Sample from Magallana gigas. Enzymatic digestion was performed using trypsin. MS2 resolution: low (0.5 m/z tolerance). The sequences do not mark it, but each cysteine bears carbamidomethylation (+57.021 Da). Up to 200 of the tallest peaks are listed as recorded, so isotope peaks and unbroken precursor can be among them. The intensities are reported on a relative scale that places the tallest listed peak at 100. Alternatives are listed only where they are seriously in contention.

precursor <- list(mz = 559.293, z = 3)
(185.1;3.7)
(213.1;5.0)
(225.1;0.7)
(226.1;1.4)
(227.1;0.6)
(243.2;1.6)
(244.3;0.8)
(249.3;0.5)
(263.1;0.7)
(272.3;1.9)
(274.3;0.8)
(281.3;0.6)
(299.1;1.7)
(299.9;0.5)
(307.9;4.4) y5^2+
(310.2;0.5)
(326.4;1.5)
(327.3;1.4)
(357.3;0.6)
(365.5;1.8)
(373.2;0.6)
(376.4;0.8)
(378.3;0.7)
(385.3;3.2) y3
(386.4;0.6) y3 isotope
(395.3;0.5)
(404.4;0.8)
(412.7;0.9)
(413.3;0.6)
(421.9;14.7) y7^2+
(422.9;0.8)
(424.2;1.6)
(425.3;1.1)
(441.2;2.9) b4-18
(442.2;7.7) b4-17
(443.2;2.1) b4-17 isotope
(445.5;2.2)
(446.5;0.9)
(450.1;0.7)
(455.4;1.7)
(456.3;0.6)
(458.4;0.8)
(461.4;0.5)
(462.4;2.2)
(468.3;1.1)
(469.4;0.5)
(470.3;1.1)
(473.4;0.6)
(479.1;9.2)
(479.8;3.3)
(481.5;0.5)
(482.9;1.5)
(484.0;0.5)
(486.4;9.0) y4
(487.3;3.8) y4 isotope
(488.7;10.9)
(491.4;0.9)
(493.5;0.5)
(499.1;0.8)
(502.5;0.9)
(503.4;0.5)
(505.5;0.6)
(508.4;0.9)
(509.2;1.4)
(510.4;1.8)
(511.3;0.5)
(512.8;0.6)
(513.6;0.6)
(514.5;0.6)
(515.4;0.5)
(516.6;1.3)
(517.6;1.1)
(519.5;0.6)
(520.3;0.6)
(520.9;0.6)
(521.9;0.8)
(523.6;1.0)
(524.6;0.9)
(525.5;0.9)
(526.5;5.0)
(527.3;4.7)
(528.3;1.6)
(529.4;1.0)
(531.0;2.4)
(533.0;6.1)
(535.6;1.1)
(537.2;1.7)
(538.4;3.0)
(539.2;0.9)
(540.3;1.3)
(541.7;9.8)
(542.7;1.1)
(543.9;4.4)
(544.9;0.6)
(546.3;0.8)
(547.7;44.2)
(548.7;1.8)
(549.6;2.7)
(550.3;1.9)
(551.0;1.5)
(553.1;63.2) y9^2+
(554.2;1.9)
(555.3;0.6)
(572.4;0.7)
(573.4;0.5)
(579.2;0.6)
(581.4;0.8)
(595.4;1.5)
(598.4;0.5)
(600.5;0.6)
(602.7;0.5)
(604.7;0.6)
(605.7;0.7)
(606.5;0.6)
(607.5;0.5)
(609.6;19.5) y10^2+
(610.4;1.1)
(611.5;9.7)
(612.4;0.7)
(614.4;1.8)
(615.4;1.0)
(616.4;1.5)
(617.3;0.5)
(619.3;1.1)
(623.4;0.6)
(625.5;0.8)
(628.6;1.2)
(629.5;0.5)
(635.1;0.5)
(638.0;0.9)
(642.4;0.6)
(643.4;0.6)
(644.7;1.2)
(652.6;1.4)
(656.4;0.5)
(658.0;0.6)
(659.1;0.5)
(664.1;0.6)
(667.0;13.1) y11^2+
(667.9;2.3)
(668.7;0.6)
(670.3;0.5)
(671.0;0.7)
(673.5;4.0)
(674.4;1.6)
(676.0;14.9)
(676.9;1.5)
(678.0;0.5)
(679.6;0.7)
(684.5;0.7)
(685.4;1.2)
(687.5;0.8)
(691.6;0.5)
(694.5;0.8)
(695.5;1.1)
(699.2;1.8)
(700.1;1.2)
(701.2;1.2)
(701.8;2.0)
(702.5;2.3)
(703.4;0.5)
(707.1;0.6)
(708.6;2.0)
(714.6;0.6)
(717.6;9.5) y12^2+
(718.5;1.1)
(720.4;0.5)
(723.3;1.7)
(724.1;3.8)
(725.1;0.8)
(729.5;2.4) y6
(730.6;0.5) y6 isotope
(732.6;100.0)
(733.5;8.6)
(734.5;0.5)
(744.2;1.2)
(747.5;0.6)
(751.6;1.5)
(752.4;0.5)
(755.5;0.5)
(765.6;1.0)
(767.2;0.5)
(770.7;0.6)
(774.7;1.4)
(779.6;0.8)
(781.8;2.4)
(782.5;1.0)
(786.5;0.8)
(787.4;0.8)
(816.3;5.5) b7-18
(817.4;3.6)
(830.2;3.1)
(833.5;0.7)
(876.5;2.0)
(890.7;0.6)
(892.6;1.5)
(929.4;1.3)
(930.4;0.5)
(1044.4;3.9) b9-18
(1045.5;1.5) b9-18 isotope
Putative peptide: QNTDIFDLDKTLPR (99%)
Modified residues: none | Formula: C73H118N20O25 | Calculated monoisotopic mass: 1674.8577 Da | Explained intensity: 29% | Backbone bonds with an ion: 9 of 13 | Residues the ladder does not order: Q1-N2, F6-D7, L12-R14